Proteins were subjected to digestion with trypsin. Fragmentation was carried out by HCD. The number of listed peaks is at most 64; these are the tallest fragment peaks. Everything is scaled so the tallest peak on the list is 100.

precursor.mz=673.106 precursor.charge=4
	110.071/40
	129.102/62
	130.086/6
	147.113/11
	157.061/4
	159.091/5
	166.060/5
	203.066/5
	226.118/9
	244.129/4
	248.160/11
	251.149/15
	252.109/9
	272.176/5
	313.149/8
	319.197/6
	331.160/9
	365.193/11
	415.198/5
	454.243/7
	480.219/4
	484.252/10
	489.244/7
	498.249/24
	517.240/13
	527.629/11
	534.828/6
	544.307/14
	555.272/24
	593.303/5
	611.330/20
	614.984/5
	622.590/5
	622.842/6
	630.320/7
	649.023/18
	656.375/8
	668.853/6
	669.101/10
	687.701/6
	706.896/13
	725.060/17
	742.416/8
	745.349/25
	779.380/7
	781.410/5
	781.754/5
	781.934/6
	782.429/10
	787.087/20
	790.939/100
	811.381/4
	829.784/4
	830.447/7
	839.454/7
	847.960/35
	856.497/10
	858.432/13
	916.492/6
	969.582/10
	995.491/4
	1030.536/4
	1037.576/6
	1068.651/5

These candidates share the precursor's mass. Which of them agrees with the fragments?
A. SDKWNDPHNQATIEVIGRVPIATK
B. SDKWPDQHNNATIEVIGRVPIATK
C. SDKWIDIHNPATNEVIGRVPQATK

Best fit: C
For the b and y ions, the match counts are 9 for A, 9 for B and 31 for C.

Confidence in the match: high
Marked peaks: 110.07 -> imm(H) | 129.10 -> y1-H2O | 130.09 -> y1-NH3 | 147.11 -> y1 | 159.09 -> imm(W) | 203.07 -> b2 | 226.12 -> PQ internal | 244.13 -> DK internal | 248.16 -> y2 | 251.15 -> IH internal | 252.11 -> HN internal | 313.15 -> b3-H2O | 319.20 -> y3 | 331.16 -> b3 | 365.19 -> IHN internal | 415.20 -> WID internal | 480.22 -> DIHN internal | 489.24 -> b8-H2O²⁺ | 498.25 -> b8²⁺ | 517.24 -> b4 | 527.63 -> y15³⁺ | 534.83 -> y10²⁺ | 544.31 -> y5 | 555.27 -> b9²⁺ | 611.33 -> y17³⁺ | 622.59 -> y22⁴⁺ | 622.84 -> y22⁴⁺+i | 630.32 -> b5 | 649.02 -> y18³⁺ | 656.38 -> y12²⁺ | 668.85 -> precursor-NH3⁴⁺ | 669.10 -> precursor-NH3⁴⁺+i | 706.90 -> y13²⁺ | 725.06 -> y20³⁺ | 742.42 -> y14²⁺ | 745.35 -> b6 | 781.93 -> y15-H2O²⁺ | 782.43 -> y15-NH3²⁺ | 787.09 -> y21³⁺ | 790.94 -> y15²⁺ | 811.38 -> b14²⁺ | 829.78 -> y22³⁺ | 839.45 -> y16-NH3²⁺ | 847.96 -> y16²⁺ | 856.50 -> y8 | 858.43 -> b7 | 916.49 -> y17²⁺ | 969.58 -> y9 | 995.49 -> b8 | 1030.54 -> y19²⁺ | 1068.65 -> y10